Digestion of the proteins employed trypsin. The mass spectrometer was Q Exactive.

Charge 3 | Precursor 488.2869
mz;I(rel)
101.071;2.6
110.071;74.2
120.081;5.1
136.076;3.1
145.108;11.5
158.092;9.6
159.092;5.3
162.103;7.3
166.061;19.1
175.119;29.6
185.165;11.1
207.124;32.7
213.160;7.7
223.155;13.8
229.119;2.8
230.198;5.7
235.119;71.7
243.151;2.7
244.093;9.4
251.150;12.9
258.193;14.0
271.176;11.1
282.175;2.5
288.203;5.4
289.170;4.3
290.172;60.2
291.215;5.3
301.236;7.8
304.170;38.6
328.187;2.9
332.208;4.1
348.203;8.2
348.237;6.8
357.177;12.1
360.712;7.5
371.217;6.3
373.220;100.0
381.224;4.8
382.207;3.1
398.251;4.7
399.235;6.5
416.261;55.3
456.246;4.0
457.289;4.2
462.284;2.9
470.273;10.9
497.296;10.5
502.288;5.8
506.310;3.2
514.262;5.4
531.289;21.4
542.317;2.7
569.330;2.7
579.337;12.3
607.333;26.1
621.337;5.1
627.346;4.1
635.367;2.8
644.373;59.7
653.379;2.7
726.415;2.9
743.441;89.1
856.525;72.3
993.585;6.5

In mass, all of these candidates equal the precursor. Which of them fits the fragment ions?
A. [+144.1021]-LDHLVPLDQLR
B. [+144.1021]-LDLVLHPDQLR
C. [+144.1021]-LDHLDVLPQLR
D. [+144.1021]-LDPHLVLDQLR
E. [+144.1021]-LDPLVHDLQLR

The answer is D, [+144.1021]-LDPHLVLDQLR.

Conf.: secure, 99%
Assigned peaks:
- 101.071: imm. Q
- 110.071: imm. H
- 145.108: whole tag
- 158.092: y1-NH3
- 175.119: y1
- 185.165: internal LV-CO
- 207.124: internal PH-CO
- 213.160: internal LV
- 223.155: internal HL-CO
- 229.119: internal LD
- 230.198: a1
- 235.119: internal PH
- 244.093: internal DQ
- 251.150: internal HL
- 258.193: b1
- 271.176: y2-NH3
- 288.203: y2
- 304.170: b4++
- 328.187: internal VLD
- 348.203: internal PHL
- 357.177: internal LDQ
- 360.712: b5++
- 373.220: b2
- 398.251: y3-H2O
- 399.235: y3-NH3
- 416.261: y3
- 456.246: internal VLDQ
- 470.273: b3
- 497.296: y8++
- 514.262: y4-NH3
- 531.289: y4
- 579.337: a4
- 607.333: b4
- 627.346: y5-NH3
- 644.373: y5
- 726.415: y6-NH3
- 743.441: y6
- 856.525: y7
- 993.585: y8